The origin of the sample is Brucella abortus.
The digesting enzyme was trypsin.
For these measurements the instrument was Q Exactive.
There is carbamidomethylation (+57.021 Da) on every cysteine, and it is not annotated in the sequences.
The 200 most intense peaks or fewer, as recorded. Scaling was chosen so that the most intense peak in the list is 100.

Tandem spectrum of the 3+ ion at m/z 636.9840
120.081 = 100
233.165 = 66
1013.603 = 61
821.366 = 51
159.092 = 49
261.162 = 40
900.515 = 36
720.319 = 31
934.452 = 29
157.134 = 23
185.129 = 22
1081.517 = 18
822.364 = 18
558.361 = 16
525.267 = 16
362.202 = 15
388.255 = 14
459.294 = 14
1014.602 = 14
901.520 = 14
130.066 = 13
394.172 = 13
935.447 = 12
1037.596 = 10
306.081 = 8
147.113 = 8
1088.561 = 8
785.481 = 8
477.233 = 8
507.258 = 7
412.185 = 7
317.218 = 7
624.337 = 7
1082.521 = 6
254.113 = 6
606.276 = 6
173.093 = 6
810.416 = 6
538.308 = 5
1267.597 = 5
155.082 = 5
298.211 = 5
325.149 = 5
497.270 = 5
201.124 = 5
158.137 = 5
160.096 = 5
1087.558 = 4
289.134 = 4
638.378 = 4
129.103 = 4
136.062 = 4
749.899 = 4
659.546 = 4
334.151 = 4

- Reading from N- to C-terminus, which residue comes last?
  K (lysine).

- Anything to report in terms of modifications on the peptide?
  No modification to report.

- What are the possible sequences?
  EAAASLVWFLTNEDSQK
Confidence: 0.99
Also possible: none found

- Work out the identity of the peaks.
  Imm-F at 120.081, y1-H2O at 129.103, y1 at 147.113, Imm-W at 159.092, Imm-W 13C at 160.096, a2 at 173.093, SL internal at 201.124, b3-H2O at 254.113, b4-H2O at 325.149, y3 at 362.202, b5-H2O at 412.185, y4 at 477.233, b6-H2O at 525.267, y5 at 606.276, b7-H2O at 624.337, y6 at 720.319, b8-H2O at 810.416, y7 at 821.366, y7 13C at 822.364, y8 at 934.452, y8 13C at 935.447, y9 at 1081.517, y9 13C at 1082.521, y10 at 1267.597
Probably co-isolated: FLLDNLVAAGLK (2+), giving b2 at 261.162, y3 at 317.218, y4 at 388.255, y5 at 459.294, y6 at 558.361, y9 at 900.515, y10 at 1013.603